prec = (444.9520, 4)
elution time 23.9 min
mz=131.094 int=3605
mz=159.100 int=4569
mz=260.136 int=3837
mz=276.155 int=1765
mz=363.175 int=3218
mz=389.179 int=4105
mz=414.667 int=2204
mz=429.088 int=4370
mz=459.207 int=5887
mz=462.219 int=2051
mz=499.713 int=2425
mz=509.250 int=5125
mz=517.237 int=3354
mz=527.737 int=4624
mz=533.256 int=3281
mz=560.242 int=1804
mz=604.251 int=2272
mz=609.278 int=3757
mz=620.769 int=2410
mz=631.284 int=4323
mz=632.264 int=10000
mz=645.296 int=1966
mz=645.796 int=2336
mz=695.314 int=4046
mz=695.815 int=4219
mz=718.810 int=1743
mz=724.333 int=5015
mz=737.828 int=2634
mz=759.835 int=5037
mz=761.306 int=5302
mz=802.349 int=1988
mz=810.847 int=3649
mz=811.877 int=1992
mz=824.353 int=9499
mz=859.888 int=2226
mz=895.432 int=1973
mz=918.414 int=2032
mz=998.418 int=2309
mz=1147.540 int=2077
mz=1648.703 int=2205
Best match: IYPM[+15.9949]GEHREDAGEEK
Chance of being right: 0.99
Other candidates: none in contention
Monoisotopic mass: 1775.7785 Da; Backbone bonds with an ion: 9 of 14
Peak labels:
* 276.155 = y2
* 462.219 = y4
* 533.256 = y5
* 131.094 = z1
* 260.136 = z2
* 389.179 = z3
* 517.237 = z5
* 632.264 = z6
* 761.306 = z7
* 459.207 = z8(2+)
* 527.737 = z9(2+)
* 620.769 = z11(2+)
* 724.333 = c6
* 509.250 = c8(2+)
* 631.284 = c10(2+)
* 695.314 = c12(2+)
* 759.835 = c13(2+)
* 824.353 = c14(2+)
* 918.414 = z8+H
* 695.815 = c12(2+) isotope

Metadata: Taxon: Mus musculus. Recorded for this sample: material: hippocampal synaptosomes; treatment: DSSO cross-linking. The protease used was trypsin. Fragmentation: ETD; instrument: LTQ Orbitrap.